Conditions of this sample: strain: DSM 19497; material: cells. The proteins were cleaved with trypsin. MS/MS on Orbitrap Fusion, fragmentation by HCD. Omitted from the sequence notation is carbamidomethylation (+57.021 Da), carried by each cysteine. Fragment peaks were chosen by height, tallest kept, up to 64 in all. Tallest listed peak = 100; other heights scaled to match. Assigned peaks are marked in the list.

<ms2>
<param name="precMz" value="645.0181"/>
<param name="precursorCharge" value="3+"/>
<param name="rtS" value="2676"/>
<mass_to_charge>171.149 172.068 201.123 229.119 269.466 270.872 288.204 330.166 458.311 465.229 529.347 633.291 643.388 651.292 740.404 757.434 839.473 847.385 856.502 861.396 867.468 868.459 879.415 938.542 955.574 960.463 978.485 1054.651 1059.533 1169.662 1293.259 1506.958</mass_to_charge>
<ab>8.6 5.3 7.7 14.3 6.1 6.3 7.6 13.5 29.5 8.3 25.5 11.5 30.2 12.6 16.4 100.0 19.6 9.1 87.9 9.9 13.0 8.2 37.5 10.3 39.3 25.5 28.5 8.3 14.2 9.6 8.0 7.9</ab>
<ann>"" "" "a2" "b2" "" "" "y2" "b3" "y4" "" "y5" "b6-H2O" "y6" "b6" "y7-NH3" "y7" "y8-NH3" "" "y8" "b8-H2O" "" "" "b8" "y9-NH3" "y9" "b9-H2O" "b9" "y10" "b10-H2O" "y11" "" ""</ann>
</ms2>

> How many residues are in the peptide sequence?
Its length is 18 residues.

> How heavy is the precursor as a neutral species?
Taking the proton mass 1.00728 off the m/z and then multiplying by 3 gives 1932.032 Da.

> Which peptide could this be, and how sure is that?
IDTYGTLDVVVNNAGILR
How sure: confident, 99%

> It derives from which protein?
Putative short-chain type dehydrogenase/reductase (FEAC_14920, A0A0D8FTW6), residues 88 to 105.

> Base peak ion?
The ion observed at m/z 757.434 is y7. It represents the last 7 residues (NNAGILR), charge 1+.